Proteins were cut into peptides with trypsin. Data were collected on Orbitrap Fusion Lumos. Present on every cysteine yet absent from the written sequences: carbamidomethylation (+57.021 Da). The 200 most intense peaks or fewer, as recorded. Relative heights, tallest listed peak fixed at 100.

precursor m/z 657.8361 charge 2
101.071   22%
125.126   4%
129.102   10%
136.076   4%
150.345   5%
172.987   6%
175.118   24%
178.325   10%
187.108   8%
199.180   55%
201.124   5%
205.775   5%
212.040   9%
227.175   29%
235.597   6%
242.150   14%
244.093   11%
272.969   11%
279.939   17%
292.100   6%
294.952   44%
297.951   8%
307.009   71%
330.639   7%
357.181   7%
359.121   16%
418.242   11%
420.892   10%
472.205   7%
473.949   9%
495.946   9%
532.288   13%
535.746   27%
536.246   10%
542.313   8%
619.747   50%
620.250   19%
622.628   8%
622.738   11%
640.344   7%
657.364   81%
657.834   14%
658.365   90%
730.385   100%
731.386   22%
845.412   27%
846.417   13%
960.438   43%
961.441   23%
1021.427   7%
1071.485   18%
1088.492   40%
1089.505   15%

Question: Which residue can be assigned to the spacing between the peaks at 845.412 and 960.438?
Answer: The interval measures 115.026 and matches aspartate (D), residue mass 115.027.

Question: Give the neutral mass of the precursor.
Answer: Using (m/z − 1.00728) × 2, the mass is 1313.658 Da.

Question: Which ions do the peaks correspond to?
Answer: y1 +R at 175.118 | y4 +TAA at 418.242 | y5 +N at 532.288 | y7 +PT at 730.385 | y8 +D at 845.412 | y9 +D at 960.438 | y10 +Q at 1088.492 | b2 +IL at 227.175 | y7-NH3(2+) at 357.181 | y9-NH3(2+) at 472.205 | y10-NH3 at 1071.485 | y10-H2O(2+) at 535.746 | a2 at 199.180 | p(2+) at 657.834 | int. LQ at 242.150 | int. QD at 244.093 | int. QDD at 359.121 | immonium Q at 101.071 | y10-H2O(2+) iso1 at 536.246 | y7 iso1 at 731.386 | y8 iso1 at 846.417 | y9 iso1 at 961.441 | y10 iso1 at 1089.505

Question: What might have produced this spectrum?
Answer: ILQDDPTNTAAR - 0.99

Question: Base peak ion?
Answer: The signal at m/z 730.385 is annotated y7: the last 7 residues (PTNTAAR), charge 1+.